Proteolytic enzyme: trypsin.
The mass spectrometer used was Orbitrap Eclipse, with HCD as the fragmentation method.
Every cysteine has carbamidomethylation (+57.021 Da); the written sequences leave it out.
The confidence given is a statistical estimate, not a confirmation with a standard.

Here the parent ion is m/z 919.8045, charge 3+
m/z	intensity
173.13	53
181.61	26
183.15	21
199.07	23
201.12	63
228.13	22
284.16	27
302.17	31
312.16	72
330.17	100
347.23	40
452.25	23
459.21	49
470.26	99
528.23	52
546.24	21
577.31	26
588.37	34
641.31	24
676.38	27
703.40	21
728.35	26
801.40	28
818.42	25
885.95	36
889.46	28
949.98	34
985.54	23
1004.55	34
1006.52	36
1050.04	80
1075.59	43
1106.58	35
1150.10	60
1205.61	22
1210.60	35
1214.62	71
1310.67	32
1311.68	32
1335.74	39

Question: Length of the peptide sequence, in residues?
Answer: Number of residues: 25.

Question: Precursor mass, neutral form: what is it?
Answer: Mass (neutral) 2756.392 Da, computed as (m/z − 1.00728) × 3.

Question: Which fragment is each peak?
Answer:
int. SI-28 173.13
b2-18 199.07
int. SI 201.12
a3 302.17
b3-18 312.16
b3 330.17
y3 347.23
b4 459.21
b5-18 528.23
b5 546.24
y5 588.37
b6-18 641.31
y6 703.40
b7-18 728.35
y7-17 801.40
y7 818.42
y16^2 885.95
y8 889.46
y17^2 949.98
y18^2 1006.52
y19^2 1050.04
y20^2 1106.58
y21^2 1150.10
y22-18^2 1205.61
y11 1210.60
y22^2 1214.62

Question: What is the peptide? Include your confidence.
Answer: [Acetyl]-SSIESLSIQGIRSFGTYADDLQSIK, 99%
Likely also present: YEIVFLATNIPALGYR [z=2] - y6 676.38, y9 1004.55, y10 1075.59, y12 1335.74